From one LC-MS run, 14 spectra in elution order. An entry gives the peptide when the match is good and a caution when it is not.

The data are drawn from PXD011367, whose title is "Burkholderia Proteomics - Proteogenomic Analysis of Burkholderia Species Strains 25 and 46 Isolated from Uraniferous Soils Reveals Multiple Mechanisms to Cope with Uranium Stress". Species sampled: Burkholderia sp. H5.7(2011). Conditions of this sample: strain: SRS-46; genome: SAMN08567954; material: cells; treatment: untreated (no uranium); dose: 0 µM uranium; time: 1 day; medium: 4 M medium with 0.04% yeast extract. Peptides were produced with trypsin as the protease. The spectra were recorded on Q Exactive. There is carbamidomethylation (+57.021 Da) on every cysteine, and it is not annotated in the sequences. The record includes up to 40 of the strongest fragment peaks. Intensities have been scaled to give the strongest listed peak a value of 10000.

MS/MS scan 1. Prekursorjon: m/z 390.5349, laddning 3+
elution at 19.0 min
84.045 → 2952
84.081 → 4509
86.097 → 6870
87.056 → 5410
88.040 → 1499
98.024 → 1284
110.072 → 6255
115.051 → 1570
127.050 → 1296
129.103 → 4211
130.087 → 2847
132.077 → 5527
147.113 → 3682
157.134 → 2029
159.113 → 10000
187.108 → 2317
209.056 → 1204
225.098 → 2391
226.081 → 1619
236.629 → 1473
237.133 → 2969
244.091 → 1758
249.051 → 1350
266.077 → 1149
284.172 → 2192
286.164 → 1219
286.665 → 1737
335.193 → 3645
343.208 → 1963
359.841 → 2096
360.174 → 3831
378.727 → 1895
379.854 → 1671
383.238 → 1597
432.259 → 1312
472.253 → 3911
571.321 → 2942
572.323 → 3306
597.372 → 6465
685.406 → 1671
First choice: NQGDALVHSTK
ID confidence: high, 90%
Alternatives: none close
Elemental formula: C48H80N16O18
Calculated mass: 1168.5836 Da
Bonds covered: 4 of 10
Marked peaks:
147.113 y1
335.193 y3
472.253 y4
236.629 y4(2+)
571.321 y5
286.164 y5(2+)
129.103 y1-H2O
130.087 y1-NH3
225.098 b2-H2O
226.081 b2-NH3
87.056 a1
244.091 internal GDA
84.045 imm. Q-NH3
84.081 imm. K-NH3
86.097 imm. L/I
88.040 imm. D
110.072 imm. H

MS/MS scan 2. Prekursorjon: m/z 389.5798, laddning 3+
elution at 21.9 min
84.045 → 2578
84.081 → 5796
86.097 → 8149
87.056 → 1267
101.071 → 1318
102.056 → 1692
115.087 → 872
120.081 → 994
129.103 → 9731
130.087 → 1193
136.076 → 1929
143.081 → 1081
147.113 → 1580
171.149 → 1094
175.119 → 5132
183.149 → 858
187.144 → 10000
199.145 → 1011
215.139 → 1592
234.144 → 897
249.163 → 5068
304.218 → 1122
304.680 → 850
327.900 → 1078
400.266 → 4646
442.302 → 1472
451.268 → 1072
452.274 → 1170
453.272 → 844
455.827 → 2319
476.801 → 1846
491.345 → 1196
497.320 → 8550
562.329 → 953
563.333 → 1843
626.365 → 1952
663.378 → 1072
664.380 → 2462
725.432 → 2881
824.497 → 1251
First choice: TLKVVEPPKR
ID confidence: very high, 99%
Alternatives: none close
Elemental formula: C53H95N15O14
Calculated mass: 1165.7183 Da
Bonds covered: 7 of 9
Marked peaks:
175.119 y1
400.266 y3
497.320 y4
249.163 y4(2+)
626.365 y5
725.432 y6
824.497 y7
476.801 y8(2+)
215.139 b2
442.302 b4
304.680 y5-H2O(2+)
187.144 a2
171.149 internal VV-CO
199.145 internal VV
84.045 imm. E-H2O
84.081 imm. K-NH3
86.097 imm. L/I
102.056 imm. E

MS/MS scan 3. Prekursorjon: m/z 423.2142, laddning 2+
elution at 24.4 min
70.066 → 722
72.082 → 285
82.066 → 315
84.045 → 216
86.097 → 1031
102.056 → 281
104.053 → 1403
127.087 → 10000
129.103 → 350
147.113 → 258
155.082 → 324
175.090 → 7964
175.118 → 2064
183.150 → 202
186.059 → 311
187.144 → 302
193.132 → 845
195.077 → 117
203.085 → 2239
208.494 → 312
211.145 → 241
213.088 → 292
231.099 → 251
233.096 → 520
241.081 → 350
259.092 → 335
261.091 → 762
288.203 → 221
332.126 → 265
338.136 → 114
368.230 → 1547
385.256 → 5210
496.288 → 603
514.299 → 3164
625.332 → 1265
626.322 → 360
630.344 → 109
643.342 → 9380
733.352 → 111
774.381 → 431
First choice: AMEEPLR
ID confidence: very high, 99%
Alternatives: none close
Elemental formula: C35H60N10O12S
Calculated mass: 844.4113 Da
Bonds covered: 6 of 6
Marked peaks:
175.118 y1
288.203 y2
385.256 y3
514.299 y4
643.342 y5
774.381 y6
203.085 b2
332.126 b3
368.230 y3-NH3
496.288 y4-H2O
625.332 y5-H2O
175.090 a2
183.150 internal PL-CO
211.145 internal PL
231.099 internal EE-CO
233.096 internal ME-CO
241.081 internal EE-H2O
259.092 internal EE
261.091 internal ME
70.066 imm. P
84.045 imm. E-H2O
86.097 imm. L/I
102.056 imm. E
104.053 imm. M

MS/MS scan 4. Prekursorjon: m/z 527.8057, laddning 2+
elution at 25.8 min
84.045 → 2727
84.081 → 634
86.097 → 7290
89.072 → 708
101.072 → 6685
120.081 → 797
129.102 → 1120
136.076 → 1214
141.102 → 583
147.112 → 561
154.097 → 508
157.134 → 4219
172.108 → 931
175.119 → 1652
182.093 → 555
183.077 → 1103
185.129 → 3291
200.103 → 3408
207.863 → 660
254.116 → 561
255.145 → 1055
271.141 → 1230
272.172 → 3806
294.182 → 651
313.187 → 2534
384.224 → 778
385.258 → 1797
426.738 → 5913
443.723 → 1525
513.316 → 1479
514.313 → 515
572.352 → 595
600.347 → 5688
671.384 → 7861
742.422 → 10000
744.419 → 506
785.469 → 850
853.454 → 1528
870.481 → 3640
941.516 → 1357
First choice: LAQAASQLPR
ID confidence: very high, 99%
Alternatives: none close
Elemental formula: C45H79N15O14
Calculated mass: 1053.5931 Da
Bonds covered: 9 of 9
Marked peaks:
175.119 y1
272.172 y2
385.258 y3
513.316 y4
600.347 y5
671.384 y6
742.422 y7
870.481 y8
941.516 y9
185.129 b2
313.187 b3
384.224 b4
255.145 y2-NH3
853.454 y8-NH3
426.738 y8-H2O(2+)
157.134 a2
172.108 internal AQ-CO
200.103 internal AQ
271.141 internal AQA
84.045 imm. Q-NH3
86.097 imm. L/I
101.072 imm. Q

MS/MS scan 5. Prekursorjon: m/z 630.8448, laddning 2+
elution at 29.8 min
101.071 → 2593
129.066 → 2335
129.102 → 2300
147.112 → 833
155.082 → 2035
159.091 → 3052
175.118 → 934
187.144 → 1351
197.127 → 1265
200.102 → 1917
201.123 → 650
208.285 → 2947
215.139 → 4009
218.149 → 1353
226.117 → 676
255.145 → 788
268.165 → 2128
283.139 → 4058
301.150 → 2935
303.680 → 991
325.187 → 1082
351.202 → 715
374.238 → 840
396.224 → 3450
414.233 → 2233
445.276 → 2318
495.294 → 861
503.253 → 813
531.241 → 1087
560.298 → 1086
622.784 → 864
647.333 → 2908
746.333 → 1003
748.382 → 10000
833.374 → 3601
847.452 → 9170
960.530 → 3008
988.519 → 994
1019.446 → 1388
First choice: GAATLVTSDAGVAK
ID confidence: very high, 99%
Alternatives: none close
Elemental formula: C53H93N15O20
Calculated mass: 1259.6721 Da
Bonds covered: 11 of 13
Marked peaks:
147.112 y1
218.149 y2
374.238 y4
445.276 y5
560.298 y6
647.333 y7
748.382 y8
847.452 y9
960.530 y10
129.066 b2
200.102 b3
301.150 b4
414.233 b5
129.102 y1-H2O
201.123 y2-NH3
283.139 b4-H2O
396.224 b5-H2O
495.294 b6-H2O
101.071 a2
187.144 internal TL-CO
197.127 internal TL-H2O
215.139 internal TL

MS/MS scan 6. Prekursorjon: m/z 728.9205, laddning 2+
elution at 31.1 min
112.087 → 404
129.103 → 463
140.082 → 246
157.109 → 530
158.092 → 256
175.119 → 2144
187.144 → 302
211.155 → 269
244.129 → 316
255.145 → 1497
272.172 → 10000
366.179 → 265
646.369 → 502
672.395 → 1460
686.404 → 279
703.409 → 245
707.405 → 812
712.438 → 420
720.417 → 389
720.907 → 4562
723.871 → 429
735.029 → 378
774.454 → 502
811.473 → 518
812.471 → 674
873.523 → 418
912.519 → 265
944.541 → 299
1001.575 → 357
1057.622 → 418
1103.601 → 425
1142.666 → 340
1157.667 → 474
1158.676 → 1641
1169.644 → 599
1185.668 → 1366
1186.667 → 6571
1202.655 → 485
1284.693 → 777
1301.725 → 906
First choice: RVVYQPVTIEPR
ID confidence: high, 90%
Alternatives: none close
Elemental formula: C66H109N19O18
Calculated mass: 1455.8198 Da
Bonds covered: 3 of 11
Marked peaks:
175.119 y1
272.172 y2
811.473 y7
646.369 b5
1185.668 b10
157.109 y1-H2O
158.092 y1-NH3
255.145 y2-NH3
1157.667 a10
112.087 imm. R-NH3

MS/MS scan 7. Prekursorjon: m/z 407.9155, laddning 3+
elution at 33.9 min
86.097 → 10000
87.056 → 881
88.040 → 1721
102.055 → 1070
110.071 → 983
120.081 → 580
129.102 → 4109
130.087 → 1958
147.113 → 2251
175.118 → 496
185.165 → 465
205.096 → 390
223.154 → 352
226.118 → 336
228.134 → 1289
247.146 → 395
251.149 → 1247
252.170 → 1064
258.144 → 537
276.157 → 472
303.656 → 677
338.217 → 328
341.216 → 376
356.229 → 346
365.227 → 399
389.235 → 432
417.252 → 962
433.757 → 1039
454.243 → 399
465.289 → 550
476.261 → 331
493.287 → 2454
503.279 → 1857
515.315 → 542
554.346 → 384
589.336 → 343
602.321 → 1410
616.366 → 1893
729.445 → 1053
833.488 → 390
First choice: NKIHIINLEK
ID confidence: very high, 99%
Alternatives: none close
Elemental formula: C55H96N16O15
Calculated mass: 1220.7241 Da
Bonds covered: 8 of 9
Marked peaks:
147.113 y1
276.157 y2
389.235 y3
503.279 y4
616.366 y5
729.445 y6
365.227 y6(2+)
433.757 y7(2+)
554.346 y9(2+)
356.229 b3
493.287 b4
247.146 b4(2+)
833.488 b7
417.252 b7(2+)
129.102 y1-H2O
130.087 y1-NH3
258.144 y2-H2O
226.118 b2-NH3
338.217 b3-H2O
476.261 b4-NH3
589.336 b5-NH3
465.289 b8-NH3(2+)
87.056 a1
223.154 internal IH-CO
228.134 internal IN
251.149 internal IH
341.216 internal IIN
86.097 imm. L/I
102.055 imm. E
110.071 imm. H

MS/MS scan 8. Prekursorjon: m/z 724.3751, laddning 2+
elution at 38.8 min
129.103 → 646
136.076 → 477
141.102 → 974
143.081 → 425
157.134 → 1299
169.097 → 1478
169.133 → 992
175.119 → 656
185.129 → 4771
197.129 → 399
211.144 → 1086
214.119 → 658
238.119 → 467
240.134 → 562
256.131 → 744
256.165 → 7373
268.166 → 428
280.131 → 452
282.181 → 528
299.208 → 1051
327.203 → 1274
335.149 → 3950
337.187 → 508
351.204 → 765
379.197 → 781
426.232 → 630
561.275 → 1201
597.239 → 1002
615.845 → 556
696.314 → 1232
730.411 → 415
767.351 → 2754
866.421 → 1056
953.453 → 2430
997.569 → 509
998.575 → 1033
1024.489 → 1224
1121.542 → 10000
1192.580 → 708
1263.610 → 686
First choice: LAAAPGSVALFDCR
ID confidence: very high, 99%
Alternatives: none close
Elemental formula: C63H102N18O19S
Calculated mass: 1446.7289 Da
Bonds covered: 7 of 13
Marked peaks:
175.119 y1
335.149 y2
1024.489 y9
1121.542 y10
561.275 y10(2+)
1192.580 y11
1263.610 y12
185.129 b2
256.165 b3
327.203 b4
998.575 b11
157.134 a2
299.208 a4
141.102 internal AP-CO
143.081 internal AA
169.097 internal AP
214.119 internal AAA
240.134 internal AAP

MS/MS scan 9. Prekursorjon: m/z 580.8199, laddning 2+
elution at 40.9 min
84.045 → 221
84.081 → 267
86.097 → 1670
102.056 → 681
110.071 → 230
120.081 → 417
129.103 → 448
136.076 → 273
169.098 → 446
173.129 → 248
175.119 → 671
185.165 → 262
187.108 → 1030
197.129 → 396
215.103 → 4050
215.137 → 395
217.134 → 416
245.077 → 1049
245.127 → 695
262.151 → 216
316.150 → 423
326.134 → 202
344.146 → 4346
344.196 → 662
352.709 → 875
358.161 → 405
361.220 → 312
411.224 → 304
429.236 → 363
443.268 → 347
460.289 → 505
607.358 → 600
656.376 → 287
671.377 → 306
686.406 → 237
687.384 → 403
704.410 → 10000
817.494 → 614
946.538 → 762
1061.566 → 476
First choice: VDEIPFVVSR
ID confidence: very high, 99%
Alternatives: none close
Elemental formula: C53H85N13O16
Calculated mass: 1159.6237 Da
Bonds covered: 9 of 9
Marked peaks:
175.119 y1
262.151 y2
361.220 y3
460.289 y4
607.358 y5
704.410 y6
352.709 y6(2+)
817.494 y7
946.538 y8
1061.566 y9
215.103 b2
344.146 b3
245.127 y2-NH3
344.196 y3-NH3
686.406 y6-H2O
687.384 y6-NH3
326.134 b3-H2O
187.108 a2
316.150 a3
245.077 internal DE
358.161 internal DEI
443.268 internal PFVV
84.045 imm. E-H2O
86.097 imm. L/I
102.056 imm. E
120.081 imm. F

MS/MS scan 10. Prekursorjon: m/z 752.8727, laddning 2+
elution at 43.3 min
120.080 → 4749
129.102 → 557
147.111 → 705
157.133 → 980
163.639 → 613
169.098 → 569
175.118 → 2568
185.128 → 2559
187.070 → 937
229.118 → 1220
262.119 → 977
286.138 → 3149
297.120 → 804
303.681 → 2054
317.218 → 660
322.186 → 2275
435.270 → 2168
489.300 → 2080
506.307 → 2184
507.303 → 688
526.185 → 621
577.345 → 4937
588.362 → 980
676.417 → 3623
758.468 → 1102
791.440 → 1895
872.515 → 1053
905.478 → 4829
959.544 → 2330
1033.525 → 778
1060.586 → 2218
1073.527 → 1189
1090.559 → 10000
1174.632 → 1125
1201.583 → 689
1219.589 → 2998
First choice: ADVEGQNDVAALFR
ID confidence: very high, 99%
Alternatives: none close
Elemental formula: C64H101N19O23
Calculated mass: 1503.7318 Da
Bonds covered: 11 of 13
Marked peaks:
175.118 y1
322.186 y2
435.270 y3
506.307 y4
577.345 y5
676.417 y6
791.440 y7
905.478 y8
1090.559 y10
1219.589 y11
187.070 b2
286.138 b3
1073.527 y10-NH3
1201.583 y11-H2O
157.133 internal AL-CO
185.128 internal AL
229.118 internal VE
120.080 imm. F

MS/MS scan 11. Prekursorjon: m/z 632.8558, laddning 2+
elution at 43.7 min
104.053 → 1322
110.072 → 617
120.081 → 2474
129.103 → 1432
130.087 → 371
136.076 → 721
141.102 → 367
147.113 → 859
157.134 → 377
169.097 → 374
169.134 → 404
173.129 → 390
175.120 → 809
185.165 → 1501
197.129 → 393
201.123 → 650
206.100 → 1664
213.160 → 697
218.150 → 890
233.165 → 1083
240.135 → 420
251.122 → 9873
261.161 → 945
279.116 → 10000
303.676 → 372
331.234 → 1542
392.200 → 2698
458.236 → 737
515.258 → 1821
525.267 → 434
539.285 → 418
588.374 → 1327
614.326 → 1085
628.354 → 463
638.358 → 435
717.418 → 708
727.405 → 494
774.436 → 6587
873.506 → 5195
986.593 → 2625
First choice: MFIVGEGSILAK
ID confidence: very high, 99%
Alternatives: none close
Elemental formula: C58H97N13O16S
Calculated mass: 1263.6897 Da
Bonds covered: 8 of 11
Marked peaks:
147.113 y1
218.150 y2
331.234 y3
588.374 y6
717.418 y7
774.436 y8
873.506 y9
986.593 y10
279.116 b2
392.200 b3
129.103 y1-H2O
130.087 y1-NH3
201.123 y2-NH3
251.122 a2
185.165 internal IV-CO
213.160 internal IV
233.165 internal FI-CO
261.161 internal FI
104.053 imm. M
120.081 imm. F

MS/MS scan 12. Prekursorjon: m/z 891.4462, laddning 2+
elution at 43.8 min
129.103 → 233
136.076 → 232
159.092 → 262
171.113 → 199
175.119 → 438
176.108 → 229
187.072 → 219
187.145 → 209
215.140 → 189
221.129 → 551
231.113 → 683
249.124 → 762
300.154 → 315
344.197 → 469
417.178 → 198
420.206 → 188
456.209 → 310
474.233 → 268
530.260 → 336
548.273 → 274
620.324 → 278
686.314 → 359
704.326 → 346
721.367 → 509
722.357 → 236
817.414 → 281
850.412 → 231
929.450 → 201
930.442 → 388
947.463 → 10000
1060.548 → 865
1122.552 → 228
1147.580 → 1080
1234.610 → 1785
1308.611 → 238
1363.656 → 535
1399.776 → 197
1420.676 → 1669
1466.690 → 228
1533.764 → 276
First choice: FTIGESSIPETSLMNR
ID confidence: very high, 99%
Alternatives: none close
Elemental formula: C76H124N20O27S
Calculated mass: 1780.8665 Da
Bonds covered: 12 of 15
Marked peaks:
175.119 y1
420.206 y3
620.324 y5
721.367 y6
850.412 y7
947.463 y8
474.233 y8(2+)
1060.548 y9
1147.580 y10
1234.610 y11
1363.656 y12
1420.676 y13
1533.764 y14
249.124 b2
548.273 b5
929.450 y8-H2O
930.442 y8-NH3
231.113 b2-H2O
344.197 b3-H2O
530.260 b5-H2O
704.326 b7-H2O
817.414 b8-H2O
221.129 a2
171.113 internal IG
187.072 internal GE
187.145 internal TI-CO
215.140 internal TI
300.154 internal IGE

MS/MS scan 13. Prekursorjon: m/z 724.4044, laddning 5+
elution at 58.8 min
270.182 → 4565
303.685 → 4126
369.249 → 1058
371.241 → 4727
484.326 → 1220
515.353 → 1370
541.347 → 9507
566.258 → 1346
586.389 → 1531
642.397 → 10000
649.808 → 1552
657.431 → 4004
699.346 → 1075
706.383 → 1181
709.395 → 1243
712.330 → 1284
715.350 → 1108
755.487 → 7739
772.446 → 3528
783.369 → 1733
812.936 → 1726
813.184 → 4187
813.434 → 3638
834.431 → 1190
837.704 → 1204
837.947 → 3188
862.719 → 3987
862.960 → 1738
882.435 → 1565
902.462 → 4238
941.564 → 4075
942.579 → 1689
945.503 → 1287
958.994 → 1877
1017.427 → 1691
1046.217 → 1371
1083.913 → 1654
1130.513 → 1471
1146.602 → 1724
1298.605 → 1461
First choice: AVVVLDAQDKVIHAELVGEIKDEPNYDAALAALK
ID confidence: moderate, 75%
Alternatives: AVVVLDAQDKVIHAQLVGEIKDEPNYDAALAALK as its M+1 isotope (very low, 10%)
Marked peaks (first sequence):
515.353 y5
586.389 y6
657.431 y7
772.446 y8
1146.602 y11
958.994 y18(2+)
1046.217 y29(3+)
1083.913 y30(3+)
270.182 b3
369.249 b4
Apparently also in the isolation window: DGPSAGGAMTTALVSVLTGIPVR, charge 3, m/z 724.06; its peaks: y3 371.241, y4 484.326, y5 541.347, b12 1017.427, b13 1130.513

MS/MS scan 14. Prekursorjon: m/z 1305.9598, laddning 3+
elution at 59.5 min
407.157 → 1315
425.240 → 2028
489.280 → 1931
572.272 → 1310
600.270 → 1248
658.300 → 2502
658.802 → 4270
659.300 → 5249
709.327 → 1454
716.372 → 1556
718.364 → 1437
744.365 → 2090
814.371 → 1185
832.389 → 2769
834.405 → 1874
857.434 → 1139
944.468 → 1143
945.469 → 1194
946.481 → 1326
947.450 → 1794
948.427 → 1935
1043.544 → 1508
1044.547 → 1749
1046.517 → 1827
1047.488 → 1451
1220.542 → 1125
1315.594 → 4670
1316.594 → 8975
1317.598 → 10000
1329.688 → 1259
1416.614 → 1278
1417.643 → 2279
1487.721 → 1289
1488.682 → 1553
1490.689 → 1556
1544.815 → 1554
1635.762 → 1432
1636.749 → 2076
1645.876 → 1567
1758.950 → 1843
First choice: QYDPIVDLVQGVTADNYFGSVFATPGDVDNNDNSLR
ID confidence: low, 60%
Alternatives: none close
Marked peaks:
489.280 y4
832.389 y7
1315.594 y12
658.300 y12(2+)
407.157 b3
716.372 b6
944.468 b8
1043.544 b9
600.270 b5-NH3
814.371 b7-NH3
425.240 internal DPIV
945.469 b8+i
1044.547 b9+i